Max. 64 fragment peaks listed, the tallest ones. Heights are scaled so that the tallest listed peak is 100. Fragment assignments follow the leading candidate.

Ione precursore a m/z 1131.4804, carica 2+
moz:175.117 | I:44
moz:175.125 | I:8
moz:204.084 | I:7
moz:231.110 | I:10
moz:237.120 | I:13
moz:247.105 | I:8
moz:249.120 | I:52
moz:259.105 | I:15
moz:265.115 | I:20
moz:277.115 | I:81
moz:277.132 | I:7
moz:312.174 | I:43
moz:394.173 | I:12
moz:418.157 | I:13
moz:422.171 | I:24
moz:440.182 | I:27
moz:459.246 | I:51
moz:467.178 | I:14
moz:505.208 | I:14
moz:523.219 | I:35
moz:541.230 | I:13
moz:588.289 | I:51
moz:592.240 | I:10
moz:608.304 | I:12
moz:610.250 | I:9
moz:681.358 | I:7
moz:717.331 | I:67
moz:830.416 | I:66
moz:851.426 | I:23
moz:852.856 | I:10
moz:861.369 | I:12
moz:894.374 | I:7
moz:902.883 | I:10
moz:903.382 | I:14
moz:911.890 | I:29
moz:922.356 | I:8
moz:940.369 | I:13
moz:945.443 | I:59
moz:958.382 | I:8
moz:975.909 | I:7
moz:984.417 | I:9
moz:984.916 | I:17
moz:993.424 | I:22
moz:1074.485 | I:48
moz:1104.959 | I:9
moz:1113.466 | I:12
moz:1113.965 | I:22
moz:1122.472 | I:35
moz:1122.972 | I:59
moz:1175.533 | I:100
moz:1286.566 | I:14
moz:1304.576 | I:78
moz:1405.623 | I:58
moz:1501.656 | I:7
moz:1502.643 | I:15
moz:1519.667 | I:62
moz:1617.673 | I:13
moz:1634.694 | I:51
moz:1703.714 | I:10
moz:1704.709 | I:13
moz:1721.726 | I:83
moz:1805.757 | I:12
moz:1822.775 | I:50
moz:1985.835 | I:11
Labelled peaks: y1 at 175.117 | y2 at 312.174 | y3 at 459.246 | y4 at 588.289 | y5 at 717.331 | y6 at 830.416 | y7 at 945.443 | y8 at 1074.485 | y9 at 1175.533 | y10 at 1304.576 | y11 at 1405.623 | y12 at 1519.667 | y13 at 1634.694 | y14 at 1721.726 | y14^2+ at 861.369 | y15 at 1822.775 | y15^2+ at 911.890 | y16 at 1985.835 | y16^2+ at 993.424 | b2 at 277.115 | b3 at 440.182 | b4 at 541.230 | b8 at 958.382 | y10-18 at 1286.566 | y12-18 at 1501.656 | y12-17 at 1502.643 | y13-17 at 1617.673 | y14-18 at 1703.714 | y14-17 at 1704.709 | y14-17^2+ at 852.856 | y15-17 at 1805.757 | y15-18^2+ at 902.883 | y15-17^2+ at 903.382 | y16-18^2+ at 984.417 | y16-17^2+ at 984.916 | b2-18 at 259.105 | b3-18 at 422.171 | b4-18 at 523.219 | b5-18 at 610.250 | b8-18 at 940.369 | a2 at 249.120 | parent-18^2+ at 1122.472 | parent-17^2+ at 1122.972 | internal-TSDN at 418.157 | internal-YTSD at 467.178
Candidates:
1. EFYTSDNTETEDIEEFHR | confident
Error: +2.9 ppm; Share of listed intensity explained: 88%; Bond coverage: 16 of 17; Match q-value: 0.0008; Protein: Vitellogenin-2 (vit-2, P05690); Location: 1450-1467; Order not shown by the fragments: E1-F2

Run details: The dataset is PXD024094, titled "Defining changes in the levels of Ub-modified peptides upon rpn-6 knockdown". Organism of origin: Caenorhabditis elegans. Study of how proteasome loss changes ubiquitinated peptides in young adult Caenorhabditis elegans. Day-5 adult worms were fed control vector RNAi or rpn-6 RNAi, and diGly-modified peptides were enriched and quantified label-free. The sample: material: whole worms; genotype: wild type; time: day 5 of adulthood; extract: diGly (K-ε-GG) peptide enrichment; treatment: vector RNAi (control). Digest: trypsin. Instrument: Q Exactive HF, HCD.